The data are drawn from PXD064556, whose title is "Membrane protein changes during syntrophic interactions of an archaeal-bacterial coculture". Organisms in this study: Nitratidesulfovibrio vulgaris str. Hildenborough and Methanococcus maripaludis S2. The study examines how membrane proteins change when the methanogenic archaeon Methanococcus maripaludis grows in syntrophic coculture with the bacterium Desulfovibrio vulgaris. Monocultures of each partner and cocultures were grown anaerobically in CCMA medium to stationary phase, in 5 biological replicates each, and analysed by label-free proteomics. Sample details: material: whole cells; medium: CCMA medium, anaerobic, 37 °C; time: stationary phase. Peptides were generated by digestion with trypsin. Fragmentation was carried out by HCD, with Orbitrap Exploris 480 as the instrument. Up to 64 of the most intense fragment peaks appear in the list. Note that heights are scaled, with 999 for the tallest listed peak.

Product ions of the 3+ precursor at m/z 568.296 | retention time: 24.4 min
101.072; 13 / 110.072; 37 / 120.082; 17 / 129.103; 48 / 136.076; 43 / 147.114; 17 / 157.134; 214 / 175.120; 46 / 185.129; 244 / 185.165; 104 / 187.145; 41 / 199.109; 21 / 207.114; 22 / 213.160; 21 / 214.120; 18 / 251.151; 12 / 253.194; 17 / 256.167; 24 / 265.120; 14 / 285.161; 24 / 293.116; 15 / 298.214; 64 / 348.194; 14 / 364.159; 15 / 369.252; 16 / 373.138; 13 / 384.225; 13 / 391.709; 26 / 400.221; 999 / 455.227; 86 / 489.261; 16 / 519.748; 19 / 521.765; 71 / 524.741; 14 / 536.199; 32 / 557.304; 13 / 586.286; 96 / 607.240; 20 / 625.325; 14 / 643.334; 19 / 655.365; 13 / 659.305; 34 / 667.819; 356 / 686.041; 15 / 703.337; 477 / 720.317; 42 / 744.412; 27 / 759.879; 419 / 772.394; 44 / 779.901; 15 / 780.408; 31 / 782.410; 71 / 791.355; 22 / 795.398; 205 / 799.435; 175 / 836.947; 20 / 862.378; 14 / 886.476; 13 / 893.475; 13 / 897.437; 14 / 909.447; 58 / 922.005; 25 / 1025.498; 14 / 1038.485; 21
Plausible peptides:
- LALAYEQDPGRWQR (very high)
PTMs: none; Monoisotopic mass: 1701.8587 Da; Source protein: Adenosylhomocysteinase (ahcY, Q72EH1); Measured neutral mass: 1701.866 Da
Fragment matches:
101.072; 13 = immonium Q / 110.072; 37 = none / 120.082; 17 = none / 129.103; 48 = none / 136.076; 43 = immonium Y / 147.114; 17 = none / 157.134; 214 = a2 / 175.120; 46 = y1 / 185.129; 244 = b2 / 185.165; 104 = none / 187.145; 41 = none / 199.109; 21 = none / 207.114; 22 = none / 213.160; 21 = none / 214.120; 18 = none / 251.151; 12 = none / 253.194; 17 = none / 256.167; 24 = ALA internal / 265.120; 14 = YE-CO internal / 285.161; 24 = none / 293.116; 15 = YE internal / 298.214; 64 = b3 / 348.194; 14 = LAY internal / 364.159; 15 = none / 369.252; 16 = b4 / 373.138; 13 = EQD internal / 384.225; 13 = none / 391.709; 26 = y6-NH3++ / 400.221; 999 = y6++ / 455.227; 86 = none / 489.261; 16 = y3 / 519.748; 19 = none / 521.765; 71 = y8++ / 524.741; 14 = none / 536.199; 32 = YEQD internal / 557.304; 13 = none / 586.286; 96 = y9++ / 607.240; 20 = none / 625.325; 14 = PGRWQ internal / 643.334; 19 = none / 655.365; 13 = none / 659.305; 34 = y10-NH3++ / 667.819; 356 = y10++ / 686.041; 15 = none / 703.337; 477 = y11++ / 720.317; 42 = none / 744.412; 27 = none / 759.879; 419 = y12++ / 772.394; 44 = b7-NH3 / 779.901; 15 = none / 780.408; 31 = none / 782.410; 71 = y6-NH3 / 791.355; 22 = none / 795.398; 205 = y13++ / 799.435; 175 = y6 / 836.947; 20 = none / 862.378; 14 = none / 886.476; 13 = none / 893.475; 13 = none / 897.437; 14 = y7-NH3 / 909.447; 58 = none / 922.005; 25 = none / 1025.498; 14 = y8-NH3 / 1038.485; 21 = none